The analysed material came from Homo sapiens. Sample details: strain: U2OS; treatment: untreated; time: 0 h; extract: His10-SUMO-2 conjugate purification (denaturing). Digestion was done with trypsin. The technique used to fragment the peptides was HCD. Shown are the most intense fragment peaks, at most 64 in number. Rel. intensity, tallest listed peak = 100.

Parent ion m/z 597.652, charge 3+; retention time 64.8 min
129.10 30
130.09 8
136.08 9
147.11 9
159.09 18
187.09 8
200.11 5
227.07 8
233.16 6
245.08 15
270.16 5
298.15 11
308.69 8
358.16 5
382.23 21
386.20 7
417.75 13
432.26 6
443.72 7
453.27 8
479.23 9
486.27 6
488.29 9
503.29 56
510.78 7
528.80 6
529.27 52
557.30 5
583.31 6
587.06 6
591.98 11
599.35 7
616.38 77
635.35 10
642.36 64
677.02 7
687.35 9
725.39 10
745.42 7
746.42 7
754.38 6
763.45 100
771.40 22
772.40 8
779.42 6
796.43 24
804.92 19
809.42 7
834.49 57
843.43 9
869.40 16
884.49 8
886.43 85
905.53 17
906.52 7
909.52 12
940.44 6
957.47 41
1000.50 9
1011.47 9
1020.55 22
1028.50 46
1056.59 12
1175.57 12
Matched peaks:
y1-18 129.10
y1-17 130.09
y1 147.11
b1 200.11
int ED-18 227.07
int ED 245.08
y5^2+ 308.69
int IED 358.16
y6^2+ 382.23
b6^2+ 386.20
y7^2+ 417.75
y3 432.26
b7^2+ 443.72
y8^2+ 453.27
b8^2+ 479.23
y4-17 486.27
y4 503.29
y9^2+ 510.78
b4 529.27
parent-17^3+ 591.98
y5-17 599.35
y5 616.38
b5 642.36
y6-17 746.42
b6-17 754.38
y6 763.45
b6 771.40
y7 834.49
b7-17 869.40
b7 886.43
y8 905.53
b8-17 940.44
b8 957.47
a9 1000.50
b9-17 1011.47
y9 1020.55
b9 1028.50
b10 1175.57
Likeliest peptide: [+43.0058]-RISEIEDAAFLAREK, high, 99%
Molecular formula: C77H127N23O26
Monoisotopic mass: 1789.9323 Da
Share of listed intensity explained: 79%
Backbone bonds with an ion: 11 of 14
Taxon: Homo sapiens
Order taken from the database: I2-E4, R13-E14